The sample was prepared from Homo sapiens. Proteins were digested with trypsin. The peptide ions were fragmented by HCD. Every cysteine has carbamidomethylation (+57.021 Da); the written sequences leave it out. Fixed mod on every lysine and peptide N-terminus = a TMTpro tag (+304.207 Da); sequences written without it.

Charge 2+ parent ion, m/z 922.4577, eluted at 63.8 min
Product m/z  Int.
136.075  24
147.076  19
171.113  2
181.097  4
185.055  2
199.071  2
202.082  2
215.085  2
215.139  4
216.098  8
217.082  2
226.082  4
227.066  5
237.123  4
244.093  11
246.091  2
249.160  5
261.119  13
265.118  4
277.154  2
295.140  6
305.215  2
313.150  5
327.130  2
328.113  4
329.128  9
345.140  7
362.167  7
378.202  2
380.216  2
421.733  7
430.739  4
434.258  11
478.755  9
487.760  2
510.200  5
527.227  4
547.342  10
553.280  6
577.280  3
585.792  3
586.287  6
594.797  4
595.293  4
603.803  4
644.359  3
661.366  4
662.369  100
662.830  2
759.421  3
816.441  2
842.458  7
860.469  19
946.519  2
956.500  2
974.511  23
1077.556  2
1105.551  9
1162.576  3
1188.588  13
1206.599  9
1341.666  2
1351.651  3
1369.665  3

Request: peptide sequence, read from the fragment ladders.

The precursor appears at m/z 922.4577 with charge 2+; its neutral mass is 1842.901 Da.

y-ion ladder, read starting at the C-terminus, from H2O plus a proton (19.018):
y1 147.076: +128.058 = Q
y2 261.119: +114.043 = N
y3 362.167: +101.048 = T
Mass difference, last y ion to MH+: 1481.74 = a gap that this step does not resolve

b ions, from the N-terminus, starting at a proton (1.007):
b1 434.258: +433.251 = E with the terminal +304.21
b2 547.342: +113.084 = L/I
b3 662.369: +115.027 = D
b4 759.421: +97.052 = P
b5 860.469: +101.048 = T
b6 974.511: +114.042 = N
b7 1105.551: +131.040 = M
b8 1206.599: +101.048 = T
b9 1369.665: +163.066 = Y

Joining the ladders at b 1369.665 and y 362.167: 113.08 = L/I

This spectrum was matched to ELDPTNMTYITNQ, which has a computed mass of 1842.899 Da. The ladders do not distinguish L from I.

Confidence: 99%
Fragment annotation: 136.075 [immonium Y]; 147.076 [y1]; 215.139 [int IT]; 216.098 [int TN]; 237.123 [int TY-CO]; 244.093 [y2-NH3]; 246.091 [int NM]; 249.160 [int YI-CO]; 261.119 [y2]; 265.118 [int TY]; 277.154 [int YI]; 295.140 [int PTN-H2O]; 305.215 [intact tag]; 313.150 [int PTN]; 345.140 [y3-NH3]; 362.167 [y3]; 378.202 [int TYI]; 434.258 [b1]; 510.200 [int NMTY]; 547.342 [b2]; 644.359 [b3-H2O]; 662.369 [b3]; 759.421 [b4]; 842.458 [b5-H2O]; 860.469 [b5]; 946.519 [a6]; 956.500 [b6-H2O]; 974.511 [b6]; 1077.556 [a7]; 1105.551 [b7]; 1188.588 [b8-H2O]; 1206.599 [b8]; 1341.666 [a9]; 1351.651 [b9-H2O]; 1369.665 [b9]